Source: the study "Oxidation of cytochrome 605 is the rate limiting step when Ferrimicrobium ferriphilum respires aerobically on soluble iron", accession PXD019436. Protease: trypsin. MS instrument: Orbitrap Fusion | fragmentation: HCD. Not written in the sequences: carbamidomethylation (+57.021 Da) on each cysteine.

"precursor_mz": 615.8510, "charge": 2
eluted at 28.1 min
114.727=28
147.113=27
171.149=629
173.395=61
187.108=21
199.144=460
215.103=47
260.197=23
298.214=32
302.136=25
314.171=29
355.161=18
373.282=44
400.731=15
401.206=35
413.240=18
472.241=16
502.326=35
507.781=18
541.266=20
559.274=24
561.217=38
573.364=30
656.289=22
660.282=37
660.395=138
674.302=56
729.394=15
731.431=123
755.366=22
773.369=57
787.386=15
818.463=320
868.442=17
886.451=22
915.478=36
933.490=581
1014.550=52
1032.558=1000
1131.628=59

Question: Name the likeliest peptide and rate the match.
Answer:
  VVVDSASAELIK (confidence 99%)

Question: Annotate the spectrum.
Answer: 147.113 [y1], 171.149 [a2], 187.108 [internal VD-28], 199.144 [b2], 215.103 [internal VD], 260.197 [y2], 298.214 [b3], 302.136 [internal VDS], 314.171 [internal VVD], 373.282 [y3], 400.731 [y8-18^2], 401.206 [internal VVDS], 413.240 [b4], 502.326 [y4], 507.781 [y10-18^2], 573.364 [y5], 660.395 [y6], 731.431 [y7], 818.463 [y8], 915.478 [y9-18], 933.490 [y9], 1014.550 [y10-18], 1032.558 [y10], 1131.628 [y11]

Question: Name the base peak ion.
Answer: m/z: 1032.558 | Ion: y10 | Description: the last 10 residues (VDSASAELIK), charge 1+

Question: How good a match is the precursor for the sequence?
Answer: +0.6 ppm, based on a calculated m/z of 615.8506.

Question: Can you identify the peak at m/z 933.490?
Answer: m/z 933.490, ion y9, the last 9 residues (DSASAELIK), charge 1+.

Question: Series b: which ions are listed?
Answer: b2, b3 and b4.